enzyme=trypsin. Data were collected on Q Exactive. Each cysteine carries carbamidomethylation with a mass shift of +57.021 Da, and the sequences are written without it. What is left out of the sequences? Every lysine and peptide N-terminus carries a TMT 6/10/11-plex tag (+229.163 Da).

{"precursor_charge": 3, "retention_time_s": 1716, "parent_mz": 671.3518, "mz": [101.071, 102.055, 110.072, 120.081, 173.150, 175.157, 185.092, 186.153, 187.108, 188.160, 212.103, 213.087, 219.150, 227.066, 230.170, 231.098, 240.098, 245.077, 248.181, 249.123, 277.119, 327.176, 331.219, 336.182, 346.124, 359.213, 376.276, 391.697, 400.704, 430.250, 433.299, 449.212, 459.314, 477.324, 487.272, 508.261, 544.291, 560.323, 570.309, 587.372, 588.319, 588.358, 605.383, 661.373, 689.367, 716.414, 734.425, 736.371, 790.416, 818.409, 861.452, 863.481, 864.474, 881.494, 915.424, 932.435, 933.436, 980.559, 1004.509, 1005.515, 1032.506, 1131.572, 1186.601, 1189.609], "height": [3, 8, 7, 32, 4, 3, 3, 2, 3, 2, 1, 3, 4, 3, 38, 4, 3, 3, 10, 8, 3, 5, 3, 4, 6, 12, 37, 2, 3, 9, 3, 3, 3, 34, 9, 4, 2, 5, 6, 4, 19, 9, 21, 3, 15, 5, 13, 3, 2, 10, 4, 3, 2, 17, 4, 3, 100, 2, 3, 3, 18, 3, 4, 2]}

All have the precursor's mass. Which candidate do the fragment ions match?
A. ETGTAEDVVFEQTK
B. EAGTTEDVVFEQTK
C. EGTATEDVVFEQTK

B - EAGTTEDVVFEQTK.

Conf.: 0.99
Explained peaks: imm. Q at 101.071, imm. E at 102.055, imm. F at 120.081, internal-TE-18 at 213.087, internal-ED-18 at 227.066, intact tag at 230.170, internal-TE at 231.098, internal-ED at 245.077, internal-FE-28 at 249.123, internal-FE at 277.119, a1 at 331.219, internal-TED at 346.124, b1 at 359.213, y1 at 376.276, b2 at 430.250, y2-18 at 459.314, y2 at 477.324, b3 at 487.272, a4 at 560.323, b4-18 at 570.309, y3-18 at 587.372, b4 at 588.319, y3-17 at 588.358, y3 at 605.383, a5 at 661.373, b5 at 689.367, y4-18 at 716.414, y4 at 734.425, a6 at 790.416, b6 at 818.409, y5-18 at 863.481, y5-17 at 864.474, y5 at 881.494, b7-18 at 915.424, b7 at 933.436, y6 at 980.559, a8 at 1004.509, a8 M+1 at 1005.515, b8 at 1032.506, b9 at 1131.572